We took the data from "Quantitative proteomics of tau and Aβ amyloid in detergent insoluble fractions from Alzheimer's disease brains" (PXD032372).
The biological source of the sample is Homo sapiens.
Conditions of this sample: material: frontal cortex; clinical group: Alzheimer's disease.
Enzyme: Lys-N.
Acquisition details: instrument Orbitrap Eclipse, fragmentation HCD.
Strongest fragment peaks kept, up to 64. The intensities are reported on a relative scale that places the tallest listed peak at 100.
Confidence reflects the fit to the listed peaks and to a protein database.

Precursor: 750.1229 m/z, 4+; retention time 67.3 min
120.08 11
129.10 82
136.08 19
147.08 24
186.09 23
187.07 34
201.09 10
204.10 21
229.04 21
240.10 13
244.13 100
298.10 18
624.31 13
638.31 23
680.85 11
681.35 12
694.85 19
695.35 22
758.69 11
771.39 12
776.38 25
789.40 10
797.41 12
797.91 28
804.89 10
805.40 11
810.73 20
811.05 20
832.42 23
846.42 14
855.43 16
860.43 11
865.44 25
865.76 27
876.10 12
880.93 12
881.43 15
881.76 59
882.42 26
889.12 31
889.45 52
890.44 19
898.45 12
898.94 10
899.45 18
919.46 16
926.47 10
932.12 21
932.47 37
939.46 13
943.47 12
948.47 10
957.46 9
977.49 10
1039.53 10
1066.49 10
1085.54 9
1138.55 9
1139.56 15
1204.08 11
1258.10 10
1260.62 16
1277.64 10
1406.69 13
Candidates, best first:
* KFIEAGQYNSHLYGTSVQSVREVAEQG, confident
PTMs: none
Theoretical neutral mass: 2996.4628 Da
Precursor mass error: -0.1 ppm
Matched intensity: 36%
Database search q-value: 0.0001
Precursor neutral mass: 2996.462 Da
Peak labels:
120.08,Imm-F
136.08,Imm-Y
186.09,y2-H2O
187.07,y2-NH3
204.10,y2
638.31,b11++
694.85,b12++
695.35,y13++
776.38,b13++
789.40,b21+++
804.89,b14++
805.40,y15++
832.42,b22+++
846.42,b15-H2O++
855.43,b15++
865.44,b23+++
889.12,b24+++
890.44,b16-NH3++
898.94,b16++
919.46,b8-H2O
932.12,b25+++
939.46,b17-H2O++
948.47,b17++
957.46,y9-NH3
1085.54,y10-NH3
1138.55,b10